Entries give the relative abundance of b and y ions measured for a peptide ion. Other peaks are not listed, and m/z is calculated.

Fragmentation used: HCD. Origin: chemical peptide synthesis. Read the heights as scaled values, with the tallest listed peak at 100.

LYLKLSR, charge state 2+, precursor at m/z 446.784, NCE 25
BEGIN PEAKS
779.477|15.17 <y6>
718.450|1.09 <b6>
631.418|1.64 <b5>
616.414|100.00 <y5>
518.334|1.05 <b4>
503.330|46.51 <y4>
390.242|55.47 <y6^2>
390.239|55.47 <b3>
375.235|27.12 <y3>
308.711|25.71 <y5^2>
277.155|42.90 <b2>
262.151|5.89 <y2>
252.169|2.39 <y4^2>
175.119|2.61 <y1>
END PEAKS

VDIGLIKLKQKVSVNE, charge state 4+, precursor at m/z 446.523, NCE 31
BEGIN PEAKS
1044.605|2.80 <y9>
931.521|2.78 <y8>
852.555|1.91 <b8>
728.448|57.23 <y13^2>
711.956|80.13 <b13^2>
699.938|4.48 <y12^2>
675.367|3.84 <y6>
668.440|2.54 <b12^2>
643.396|8.91 <y11^2>
618.906|9.95 <b11^2>
586.854|8.02 <y10^2>
562.005|2.18 <y15^3>
523.663|3.55 <y14^3>
498.292|6.63 <b5>
474.973|9.60 <b13^3>
448.204|2.28 <y4>
385.208|9.61 <b4>
328.187|4.77 <b3>
262.103|23.61 <y2>
215.103|78.32 <b2>
148.060|100.00 <y1>
END PEAKS

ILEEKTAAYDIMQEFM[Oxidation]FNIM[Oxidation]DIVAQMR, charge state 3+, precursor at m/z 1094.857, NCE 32
BEGIN PEAKS
1647.769|37.26 <y13>
1635.793|24.12 <b14>
1500.701|25.90 <y12>
1378.692|42.48 <b12>
1353.665|63.43 <y11>
1247.652|67.82 <b11>
1206.597|52.88 <y10>
1134.568|100.00 <b10>
1019.541|45.53 <b9>
979.470|89.06 <y8>
856.477|37.13 <b8>
832.435|31.01 <y7>
818.400|52.78 <b14^2>
785.440|30.35 <b7>
753.879|22.81 <b13^2>
717.408|21.63 <y6>
714.403|38.09 <b6>
624.330|36.72 <b11^2>
604.324|41.97 <y5>
567.787|37.13 <b10^2>
505.255|54.93 <y4>
434.218|27.83 <y3>
306.159|27.54 <y2>
227.175|57.42 <b2>
175.119|48.00 <y1>
END PEAKS

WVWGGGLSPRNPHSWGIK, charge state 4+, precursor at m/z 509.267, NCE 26
BEGIN PEAKS
874.953|5.92 <y16^2>
824.441|1.28 <y7>
781.913|100.00 <y15^2>
753.402|34.06 <y14^2>
724.891|8.73 <y13^2>
696.381|3.68 <y12^2>
643.299|1.36 <b6>
639.839|20.00 <y11^2>
629.985|3.22 <b17^3>
616.660|8.26 <y17^3>
596.323|11.98 <y10^2>
590.330|7.06 <y5>
583.638|86.38 <y16^3>
521.611|62.99 <y15^3>
503.298|2.02 <y4>
502.604|10.75 <y14^3>
483.597|2.37 <y13^3>
472.234|1.68 <b3>
412.724|2.69 <y7^2>
317.218|1.40 <y3>
286.155|38.55 <b2>
260.197|1.82 <y2>
243.134|2.95 <y6^3>
147.113|5.86 <y1>
END PEAKS

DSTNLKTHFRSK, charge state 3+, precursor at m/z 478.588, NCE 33
BEGIN PEAKS
903.516|11.29 <y7>
775.421|25.56 <y6>
674.373|16.16 <y5>
659.865|14.76 <y11^2>
616.349|100.00 <y10^2>
565.825|62.26 <y9^2>
537.314|20.42 <y4>
508.804|26.03 <y8^2>
452.262|29.83 <y7^2>
390.246|5.29 <y3>
388.214|10.08 <y6^2>
337.690|7.97 <y5^2>
269.161|7.35 <y4^2>
203.066|21.40 <b2>
147.113|41.70 <y1>
END PEAKS

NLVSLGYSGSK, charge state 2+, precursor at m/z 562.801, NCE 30
BEGIN PEAKS
897.468|89.16 <y9>
798.399|100.00 <y8>
711.367|25.59 <y7>
598.283|45.34 <y6>
541.262|14.59 <y5>
449.237|16.43 <y9^2>
378.198|15.25 <y4>
327.203|46.92 <b3>
291.166|13.68 <y3>
234.145|9.79 <y2>
228.134|66.60 <b2>
147.113|64.11 <y1>
END PEAKS

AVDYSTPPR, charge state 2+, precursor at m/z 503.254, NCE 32
BEGIN PEAKS
934.463|1.13 <y8>
835.394|100.00 <y7>
720.367|39.87 <y6>
557.304|57.52 <y5>
536.235|0.87 <b5>
470.272|21.88 <y4>
369.224|33.67 <y3>
360.687|0.37 <y6^2>
286.140|34.55 <b3>
272.172|2.97 <y2>
175.119|5.30 <y1>
171.113|37.72 <b2>
END PEAKS

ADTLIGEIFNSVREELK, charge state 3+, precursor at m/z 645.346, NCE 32
BEGIN PEAKS
1420.743|2.02 <y12>
1234.679|2.36 <y10>
1121.595|11.93 <y9>
974.527|9.87 <y8>
931.997|3.00 <y16^2>
874.483|11.89 <y15^2>
860.484|5.27 <y7>
823.959|16.99 <y14^2>
773.452|2.52 <y6>
767.417|77.73 <y13^2>
710.875|100.00 <y12^2>
682.364|8.72 <y11^2>
674.383|3.82 <y5>
617.843|12.29 <y10^2>
561.301|10.61 <y9^2>
518.282|1.30 <y4>
514.287|4.75 <b5>
487.767|2.19 <y8^2>
401.203|13.66 <b4>
389.239|1.77 <y3>
288.119|32.71 <b3>
260.197|14.93 <y2>
187.071|14.62 <b2>
147.113|9.95 <y1>
END PEAKS

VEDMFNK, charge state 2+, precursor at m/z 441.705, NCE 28
BEGIN PEAKS
783.334|74.95 <y6>
654.292|100.00 <y5>
622.254|0.53 <b5>
539.265|18.92 <y4>
408.224|17.79 <y3>
344.145|9.39 <b3>
261.156|20.69 <y2>
229.118|38.31 <b2>
147.113|4.64 <y1>
END PEAKS

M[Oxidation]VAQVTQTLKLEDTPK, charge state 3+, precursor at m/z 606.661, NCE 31
BEGIN PEAKS
1372.768|3.42 <y12>
1273.700|9.91 <y11>
1229.692|1.20 <b11>
1172.652|4.14 <y10>
1044.594|8.59 <y9>
943.546|5.15 <y8>
835.970|8.53 <y15^2>
830.462|12.81 <y7>
786.436|100.00 <y14^2>
750.917|27.69 <y13^2>
702.367|13.61 <y6>
686.888|30.10 <y12^2>
646.323|0.57 <b6>
637.354|40.14 <y11^2>
615.350|1.20 <b11^2>
589.283|7.51 <y5>
586.830|4.15 <y10^2>
545.275|3.47 <b5>
522.800|3.04 <y9^2>
472.277|1.55 <y8^2>
460.240|6.77 <y4>
446.207|5.50 <b4>
415.735|4.01 <y7^2>
345.213|26.90 <y3>
318.148|32.71 <b3>
247.111|50.88 <b2>
244.166|41.02 <y2>
147.113|6.68 <y1>
END PEAKS

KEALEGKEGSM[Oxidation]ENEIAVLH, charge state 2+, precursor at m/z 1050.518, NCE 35
BEGIN PEAKS
1215.567|2.61 <y11>
1029.521|2.05 <b10>
986.470|1.40 <y18^2>
942.489|1.90 <b9>
924.479|1.74 <y8>
921.949|1.66 <y17^2>
916.441|2.81 <b17^2>
885.468|4.86 <b8>
866.907|8.94 <b16^2>
831.388|5.87 <b15^2>
795.436|2.04 <y7>
774.846|15.81 <b14^2>
756.425|8.01 <b7>
710.325|3.81 <b13^2>
628.330|6.52 <b6>
571.309|12.65 <b5>
552.350|3.37 <y5>
442.266|8.07 <b4>
439.266|13.94 <y4>
368.229|13.00 <y3>
329.182|7.38 <b3>
269.161|50.73 <y2>
258.145|6.59 <b2>
156.077|100.00 <y1>
END PEAKS

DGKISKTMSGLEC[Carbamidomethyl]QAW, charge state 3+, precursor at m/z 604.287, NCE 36
BEGIN PEAKS
1247.630|7.85 <b12>
1118.587|8.06 <b11>
1005.503|3.72 <b10>
948.482|4.36 <b9>
861.450|5.46 <b8>
768.363|2.50 <b14^2>
730.409|4.19 <b7>
704.334|4.73 <b13^2>
629.362|6.69 <b6>
624.319|22.03 <b12^2>
559.797|11.15 <b11^2>
503.255|3.99 <b10^2>
501.267|11.85 <b5>
414.235|27.81 <b4>
301.151|17.25 <b3>
276.134|27.51 <y2>
205.097|100.00 <y1>
173.056|1.28 <b2>
END PEAKS

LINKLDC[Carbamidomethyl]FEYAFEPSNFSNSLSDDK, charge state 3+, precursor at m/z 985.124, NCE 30
BEGIN PEAKS
1657.734|3.96 <y15>
1643.777|9.34 <b13>
1586.697|9.52 <y14>
1514.735|3.84 <b12>
1439.629|10.35 <y13>
1367.666|19.51 <b11>
1310.586|100.00 <y12>
1296.629|10.36 <b10>
1213.533|15.82 <y11>
1133.566|25.98 <b9>
1126.501|13.93 <y10>
1012.458|19.40 <y9>
1004.523|8.26 <b8>
865.390|34.74 <y8>
857.455|7.39 <b7>
829.371|2.36 <y15^2>
778.358|15.95 <y7>
697.424|9.83 <b6>
684.337|7.43 <b11^2>
664.315|16.09 <y6>
655.797|51.95 <y12^2>
648.818|13.42 <b10^2>
582.397|8.78 <b5>
577.283|9.12 <y5>
567.287|15.45 <b9^2>
469.313|4.71 <b4>
464.199|26.39 <y4>
377.167|7.41 <y3>
341.218|4.16 <b3>
262.140|15.11 <y2>
227.175|12.45 <b2>
147.113|6.62 <y1>
END PEAKS